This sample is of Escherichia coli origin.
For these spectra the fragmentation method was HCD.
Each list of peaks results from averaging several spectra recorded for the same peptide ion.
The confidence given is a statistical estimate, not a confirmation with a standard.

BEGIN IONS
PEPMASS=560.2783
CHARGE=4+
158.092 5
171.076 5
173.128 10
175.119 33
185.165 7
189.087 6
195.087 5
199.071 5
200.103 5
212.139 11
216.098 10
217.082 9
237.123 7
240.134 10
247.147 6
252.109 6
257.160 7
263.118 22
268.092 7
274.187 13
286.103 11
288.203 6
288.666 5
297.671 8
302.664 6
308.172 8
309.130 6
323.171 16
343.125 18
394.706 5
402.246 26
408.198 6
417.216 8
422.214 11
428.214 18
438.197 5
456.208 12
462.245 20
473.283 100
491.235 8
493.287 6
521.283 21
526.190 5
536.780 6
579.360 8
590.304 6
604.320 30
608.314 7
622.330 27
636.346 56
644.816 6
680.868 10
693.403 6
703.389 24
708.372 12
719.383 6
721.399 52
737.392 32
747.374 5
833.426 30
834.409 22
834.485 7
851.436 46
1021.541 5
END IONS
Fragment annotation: y1 175.12 | y2 274.19 | y3 402.25 | y4 473.28 | y5 636.35 | y6 737.39 | y7 851.44 | y9 1021.54 | b3 308.17 | b4 422.21 | b5 521.28 | b6 622.33 | b7 721.40 | b8 834.49 | y1-NH3 158.09 | y2-NH3 257.16 | y6-H2O 719.38 | y7-H2O 833.43 | y7-NH3 834.41 | y7-H2O++ 417.22 | b6-H2O 604.32 | b6-H2O++ 302.66 | b7-H2O 703.39 | a5 493.29 | a7 693.40 | int ES-CO 189.09 | int GH 195.09 | int ES-H2O 199.07 | int AQ 200.10 | int NT 216.10 | int ES 217.08 | int HN 252.11 | int GHN 309.13 | int GHNV 408.20
Best match: LGHNVTVIS[Phospho]ESGINTYAQVR
Probability correct: 55%
Alternative assignments: LGHNVTVISES[Phospho]GINTYAQVR - 45%
These differ only in where the modification sits.
Source protein: Tryptophan biosynthesis protein TrpCF (trpC, P00909)
Location: 206-225
Organism: Escherichia coli